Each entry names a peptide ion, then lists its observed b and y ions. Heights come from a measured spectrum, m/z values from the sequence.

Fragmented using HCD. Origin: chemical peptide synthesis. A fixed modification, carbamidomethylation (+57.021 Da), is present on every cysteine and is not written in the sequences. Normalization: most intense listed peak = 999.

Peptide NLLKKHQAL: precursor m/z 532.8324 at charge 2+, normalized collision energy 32
m=132.102 i=130 = y1, m=203.139 i=120 = y2, m=228.134 i=849 = b2, m=331.198 i=100 = y3, m=341.218 i=390 = b3, m=362.727 i=90 = y6^2
m=367.737 i=60 = b6^2, m=419.269 i=410 = y7^2, m=431.767 i=250 = b7^2, m=467.285 i=350 = b8^2, m=468.257 i=410 = y4, m=475.811 i=210 = y8^2
m=596.352 i=390 = y5, m=597.408 i=50 = b5, m=724.446 i=879 = y6, m=837.531 i=999 = y7, m=862.526 i=40 = b7

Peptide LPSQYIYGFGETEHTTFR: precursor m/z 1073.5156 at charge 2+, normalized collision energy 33
m=175.119 i=130 = y1, m=211.144 i=120 = b2, m=298.176 i=80 = b3, m=322.187 i=60 = y2, m=423.235 i=90 = y3, m=426.235 i=260 = b4
m=524.283 i=130 = y4, m=589.298 i=519 = b5, m=641.297 i=20 = y11^2, m=661.342 i=320 = y5, m=702.382 i=170 = b6, m=722.828 i=70 = y12^2
m=790.384 i=90 = y6, m=865.445 i=50 = b7, m=891.432 i=270 = y7, m=924.931 i=20 = y15^2, m=1016.974 i=150 = y17^2, m=1020.474 i=80 = y8
m=1077.496 i=539 = y9, m=1224.564 i=290 = y10, m=1281.586 i=999 = y11, m=1444.649 i=899 = y12, m=1557.733 i=250 = y13, m=1720.797 i=60 = y14

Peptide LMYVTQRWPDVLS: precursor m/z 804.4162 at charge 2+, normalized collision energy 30
m=219.134 i=360 = y2, m=245.132 i=999 = b2, m=408.195 i=729 = b3, m=446.739 i=30 = b7^2, m=507.264 i=110 = b4, m=530.282 i=260 = y5
m=539.779 i=70 = b8^2, m=608.311 i=50 = b5, m=645.819 i=260 = b10^2, m=695.353 i=90 = b11^2, m=716.361 i=140 = y6, m=751.895 i=30 = b12^2
m=872.462 i=260 = y7, m=892.471 i=490 = b7, m=1000.521 i=200 = y8, m=1078.550 i=549 = b8, m=1101.569 i=839 = y9, m=1200.637 i=370 = y10
m=1290.630 i=400 = b10, m=1363.700 i=500 = y11, m=1389.698 i=330 = b11

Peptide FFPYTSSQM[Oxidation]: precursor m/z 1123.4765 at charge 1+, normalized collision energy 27
m=166.053 i=40 = y1, m=294.112 i=90 = y2, m=295.144 i=70 = b2, m=381.144 i=80 = y3, m=392.197 i=30 = b3, m=468.176 i=110 = y4
m=555.260 i=20 = b4, m=569.224 i=190 = y5, m=656.308 i=50 = b5, m=732.287 i=20 = y6, m=743.340 i=40 = b6, m=829.340 i=999 = y7
m=830.372 i=20 = b7, m=958.430 i=50 = b8, m=976.408 i=40 = y8

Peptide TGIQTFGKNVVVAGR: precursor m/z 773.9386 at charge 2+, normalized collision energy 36
m=159.076 i=130 = b2, m=175.119 i=200 = y1, m=232.140 i=140 = y2, m=272.160 i=210 = b3, m=303.178 i=300 = y3, m=400.219 i=110 = b4
m=402.246 i=260 = y4, m=421.764 i=20 = y8^2, m=450.275 i=30 = y9^2, m=501.314 i=260 = y5, m=523.809 i=50 = y10^2, m=574.333 i=90 = y11^2
m=600.383 i=200 = y6, m=638.362 i=70 = y12^2, m=694.904 i=30 = y13^2, m=714.426 i=559 = y7, m=723.415 i=30 = y14^2, m=842.521 i=190 = y8
m=899.542 i=999 = y9, m=1046.611 i=939 = y10, m=1147.658 i=929 = y11, m=1275.717 i=350 = y12

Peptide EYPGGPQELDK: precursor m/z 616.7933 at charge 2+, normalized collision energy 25
m=293.113 i=40 = b2, m=470.740 i=999 = y9^2, m=552.272 i=20 = y10^2, m=729.378 i=20 = y6, m=786.399 i=20 = y7, m=843.421 i=50 = y8
m=940.473 i=190 = y9

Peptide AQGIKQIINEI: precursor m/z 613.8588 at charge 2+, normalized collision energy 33
m=132.102 i=220 = y1, m=200.103 i=819 = b2, m=257.124 i=450 = b3, m=261.145 i=130 = y2, m=313.685 i=20 = b6^2, m=370.208 i=200 = b4
m=375.187 i=230 = y3, m=426.769 i=40 = b8^2, m=483.790 i=70 = b9^2, m=488.271 i=30 = y4, m=498.303 i=100 = b5, m=548.311 i=190 = b10^2
m=626.362 i=500 = b6, m=729.414 i=20 = y6, m=739.446 i=999 = b7, m=852.530 i=559 = b8, m=857.509 i=130 = y7, m=966.573 i=250 = b9
m=970.593 i=20 = y8, m=1027.615 i=180 = y9, m=1095.616 i=80 = b10

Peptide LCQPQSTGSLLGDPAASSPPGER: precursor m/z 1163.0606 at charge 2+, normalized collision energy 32
m=175.119 i=210 = y1, m=274.122 i=180 = b2, m=402.181 i=120 = b3, m=458.236 i=70 = y4, m=555.289 i=450 = y5, m=627.292 i=30 = b5
m=642.321 i=160 = y6, m=729.353 i=170 = y7, m=800.390 i=70 = y8, m=815.372 i=40 = b7, m=962.474 i=160 = y20^2, m=968.480 i=999 = y10
m=1083.506 i=110 = y11, m=1140.528 i=320 = y12, m=1185.593 i=40 = b11, m=1253.612 i=190 = y13, m=1366.696 i=90 = y14, m=1453.728 i=60 = y15
m=1510.750 i=130 = y16, m=1611.797 i=60 = y17, m=1698.829 i=80 = y18, m=1923.941 i=70 = y20

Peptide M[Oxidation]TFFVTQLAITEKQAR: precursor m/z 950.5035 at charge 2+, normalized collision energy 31
m=175.119 i=130 = y1, m=246.156 i=30 = y2, m=249.090 i=420 = b2, m=374.215 i=50 = y3, m=396.159 i=290 = b3, m=502.310 i=110 = y4
m=543.227 i=160 = b4, m=629.859 i=70 = y11^2, m=631.352 i=80 = y5, m=642.296 i=50 = b5, m=732.400 i=280 = y6, m=743.343 i=40 = b6
m=752.928 i=30 = y13^2, m=826.462 i=90 = y14^2, m=845.484 i=300 = y7, m=876.986 i=40 = y15^2, m=916.521 i=529 = y8, m=984.486 i=50 = b8
m=1029.605 i=380 = y9, m=1157.664 i=330 = y10, m=1258.711 i=999 = y11, m=1357.780 i=390 = y12, m=1504.848 i=290 = y13, m=1651.917 i=60 = y14

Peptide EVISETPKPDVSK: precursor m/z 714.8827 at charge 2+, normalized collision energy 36
m=147.113 i=160 = y1, m=229.118 i=849 = b2, m=234.145 i=300 = y2, m=333.213 i=200 = y3, m=342.202 i=110 = b3, m=385.724 i=50 = y7^2
m=429.234 i=30 = b4, m=436.248 i=60 = y8^2, m=448.240 i=50 = y4, m=544.285 i=150 = y10^2, m=545.293 i=999 = y5, m=600.827 i=150 = y11^2
m=659.325 i=20 = b6, m=673.388 i=100 = y6, m=770.441 i=729 = y7, m=871.488 i=300 = y8, m=1000.531 i=130 = y9, m=1087.563 i=509 = y10
m=1096.552 i=30 = b10, m=1200.647 i=200 = y11